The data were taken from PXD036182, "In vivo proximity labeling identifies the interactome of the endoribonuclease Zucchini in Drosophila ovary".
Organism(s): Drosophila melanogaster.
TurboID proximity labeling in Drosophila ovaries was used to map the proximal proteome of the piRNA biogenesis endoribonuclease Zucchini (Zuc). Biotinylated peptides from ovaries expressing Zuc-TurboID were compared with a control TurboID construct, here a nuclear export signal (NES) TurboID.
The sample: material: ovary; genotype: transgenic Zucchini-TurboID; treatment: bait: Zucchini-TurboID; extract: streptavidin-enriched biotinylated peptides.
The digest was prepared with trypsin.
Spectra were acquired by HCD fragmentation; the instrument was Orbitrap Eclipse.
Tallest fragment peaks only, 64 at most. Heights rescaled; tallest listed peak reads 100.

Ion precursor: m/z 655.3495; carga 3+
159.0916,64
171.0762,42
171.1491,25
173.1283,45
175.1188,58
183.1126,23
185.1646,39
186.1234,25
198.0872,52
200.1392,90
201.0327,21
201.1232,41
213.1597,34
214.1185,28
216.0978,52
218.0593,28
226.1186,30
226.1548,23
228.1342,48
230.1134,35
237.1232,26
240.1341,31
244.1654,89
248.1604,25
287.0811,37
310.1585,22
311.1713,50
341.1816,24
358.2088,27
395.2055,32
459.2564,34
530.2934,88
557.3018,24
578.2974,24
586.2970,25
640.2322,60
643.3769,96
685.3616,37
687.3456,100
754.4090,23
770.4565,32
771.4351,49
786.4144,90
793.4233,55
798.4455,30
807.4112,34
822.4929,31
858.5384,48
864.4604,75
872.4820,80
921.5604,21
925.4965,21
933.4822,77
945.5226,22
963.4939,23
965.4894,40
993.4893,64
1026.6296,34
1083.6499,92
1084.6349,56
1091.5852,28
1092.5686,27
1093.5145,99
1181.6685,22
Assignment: [Carbamidomethyl]-GTLIGHNGWVTQIATNPK (80%)
Peaks accounted for:
159.0916,64 "imm W"
171.0762,42 "n/a"
171.1491,25 "n/a"
173.1283,45 "n/a"
175.1188,58 "n/a"
183.1126,23 "n/a"
185.1646,39 "n/a"
186.1234,25 "n/a"
198.0872,52 "b2-H2O"
200.1392,90 "n/a"
201.0327,21 "n/a"
201.1232,41 "n/a"
213.1597,34 "n/a"
214.1185,28 "n/a"
216.0978,52 "b2"
218.0593,28 "n/a"
226.1186,30 "n/a"
226.1548,23 "y2-H2O"
228.1342,48 "n/a"
230.1134,35 "n/a"
237.1232,26 "n/a"
240.1341,31 "n/a"
244.1654,89 "y2"
248.1604,25 "n/a"
287.0811,37 "n/a"
310.1585,22 "n/a"
311.1713,50 "b3-H2O"
341.1816,24 "y3-NH3"
358.2088,27 "y3"
395.2055,32 "b8-H2O²⁺"
459.2564,34 "y4"
530.2934,88 "y5"
557.3018,24 "n/a"
578.2974,24 "n/a"
586.2970,25 "n/a"
640.2322,60 "n/a"
643.3769,96 "y6"
685.3616,37 "n/a"
687.3456,100 "n/a"
754.4090,23 "y7-NH3"
770.4565,32 "n/a"
771.4351,49 "y7"
786.4144,90 "n/a"
793.4233,55 "n/a"
798.4455,30 "n/a"
807.4112,34 "b8"
822.4929,31 "n/a"
858.5384,48 "n/a"
864.4604,75 "n/a"
872.4820,80 "y8"
921.5604,21 "n/a"
925.4965,21 "y17²⁺"
933.4822,77 "n/a"
945.5226,22 "n/a"
963.4939,23 "n/a"
965.4894,40 "a9"
993.4893,64 "b9"
1026.6296,34 "n/a"
1083.6499,92 "n/a"
1084.6349,56 "n/a"
1091.5852,28 "n/a"
1092.5686,27 "n/a"
1093.5145,99 "n/a"
1181.6685,22 "n/a"